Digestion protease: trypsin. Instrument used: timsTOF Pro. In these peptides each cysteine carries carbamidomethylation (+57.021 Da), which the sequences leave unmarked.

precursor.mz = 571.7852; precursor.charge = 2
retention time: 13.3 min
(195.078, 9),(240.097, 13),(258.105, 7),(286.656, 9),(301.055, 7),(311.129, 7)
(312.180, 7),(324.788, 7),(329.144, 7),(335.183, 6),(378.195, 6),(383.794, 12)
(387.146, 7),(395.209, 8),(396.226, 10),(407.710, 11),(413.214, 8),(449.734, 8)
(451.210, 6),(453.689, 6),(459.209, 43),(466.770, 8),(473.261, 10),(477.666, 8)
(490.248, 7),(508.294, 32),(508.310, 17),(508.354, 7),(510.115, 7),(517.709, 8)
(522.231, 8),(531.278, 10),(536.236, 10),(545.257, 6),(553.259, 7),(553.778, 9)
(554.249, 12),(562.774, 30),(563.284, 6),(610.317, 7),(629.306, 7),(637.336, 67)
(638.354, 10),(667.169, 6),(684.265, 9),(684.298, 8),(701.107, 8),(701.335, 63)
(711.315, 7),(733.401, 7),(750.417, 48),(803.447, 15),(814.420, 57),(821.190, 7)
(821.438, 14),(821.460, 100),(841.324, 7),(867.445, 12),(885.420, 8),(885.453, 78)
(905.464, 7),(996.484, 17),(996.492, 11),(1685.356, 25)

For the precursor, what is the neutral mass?
Applying (m/z − 1.00728) × 2 yields 1141.556 Da.

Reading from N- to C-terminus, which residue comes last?
Arginine (R)

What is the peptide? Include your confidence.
{"EQALELM(ox)HR": 0.99}

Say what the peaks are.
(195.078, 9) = unassigned,(240.097, 13) = b2-H2O,(258.105, 7) = b2,(286.656, 9) = unassigned,(301.055, 7) = unassigned,(311.129, 7) = b3-H2O
(312.180, 7) = y2,(324.788, 7) = unassigned,(329.144, 7) = b3,(335.183, 6) = unassigned,(378.195, 6) = unassigned,(383.794, 12) = unassigned
(387.146, 7) = unassigned,(395.209, 8) = y3-CH4SO,(396.226, 10) = unassigned,(407.710, 11) = y6²⁺,(413.214, 8) = unassigned,(449.734, 8) = unassigned
(451.210, 6) = unassigned,(453.689, 6) = unassigned,(459.209, 43) = y3,(466.770, 8) = unassigned,(473.261, 10) = unassigned,(477.666, 8) = unassigned
(490.248, 7) = unassigned,(508.294, 32) = y4-CH4SO,(508.310, 17) = unassigned,(508.354, 7) = unassigned,(510.115, 7) = unassigned,(517.709, 8) = unassigned
(522.231, 8) = unassigned,(531.278, 10) = unassigned,(536.236, 10) = unassigned,(545.257, 6) = unassigned,(553.259, 7) = b5-H2O,(553.778, 9) = unassigned
(554.249, 12) = b5-NH3,(562.774, 30) = prec-H2O²⁺,(563.284, 6) = unassigned,(610.317, 7) = unassigned,(629.306, 7) = unassigned,(637.336, 67) = y5-CH4SO
(638.354, 10) = unassigned,(667.169, 6) = unassigned,(684.265, 9) = unassigned,(684.298, 8) = y5-NH3,(701.107, 8) = unassigned,(701.335, 63) = y5
(711.315, 7) = unassigned,(733.401, 7) = unassigned,(750.417, 48) = y6-CH4SO,(803.447, 15) = unassigned,(814.420, 57) = y6,(821.190, 7) = unassigned
(821.438, 14) = unassigned,(821.460, 100) = y7-CH4SO,(841.324, 7) = unassigned,(867.445, 12) = y7-H2O,(885.420, 8) = unassigned,(885.453, 78) = y7
(905.464, 7) = unassigned,(996.484, 17) = unassigned,(996.492, 11) = y8-NH3,(1685.356, 25) = unassigned